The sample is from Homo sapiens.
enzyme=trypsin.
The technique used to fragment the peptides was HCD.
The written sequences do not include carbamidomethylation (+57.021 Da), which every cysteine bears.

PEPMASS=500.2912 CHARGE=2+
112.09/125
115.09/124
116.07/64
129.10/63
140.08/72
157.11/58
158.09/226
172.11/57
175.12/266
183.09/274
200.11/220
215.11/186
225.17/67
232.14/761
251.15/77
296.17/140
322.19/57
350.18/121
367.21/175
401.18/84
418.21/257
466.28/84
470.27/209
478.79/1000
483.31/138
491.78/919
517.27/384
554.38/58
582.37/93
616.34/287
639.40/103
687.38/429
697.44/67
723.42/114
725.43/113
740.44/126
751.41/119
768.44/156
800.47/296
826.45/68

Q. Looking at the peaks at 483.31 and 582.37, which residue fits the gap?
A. It works out to 99.06, which fits valine (V) (residue mass 99.07).

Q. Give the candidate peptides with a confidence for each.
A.
1. (carb)-RIAVVGEGR (almost certain, 99%)

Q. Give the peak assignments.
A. 112.09 [Imm-R-NH3] | 157.11 [y1-H2O] | 158.09 [y1-NH3] | 175.12 [y1] | 200.11 [b1] | 215.11 [y2-NH3] | 232.14 [y2] | 296.17 [b2-NH3] | 367.21 [b3-NH3] | 401.18 [y4-NH3] | 418.21 [y4] | 466.28 [b4-NH3] | 483.31 [b4] | 491.78 [precursor-NH3++] | 517.27 [y5] | 554.38 [a5] | 582.37 [b5] | 616.34 [y6] | 639.40 [b6] | 687.38 [y7] | 740.44 [a7] | 751.41 [b7-NH3] | 768.44 [b7] | 800.47 [y8]

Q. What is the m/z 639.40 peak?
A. m/z 639.40 is b6: the first 6 residues (RIAVVG), charge 1+.

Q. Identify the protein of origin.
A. WD repeat-containing protein 1 (WDR1, O75083), residues 116 to 124.

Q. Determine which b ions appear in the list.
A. b1, b4, b5, b6 and b7.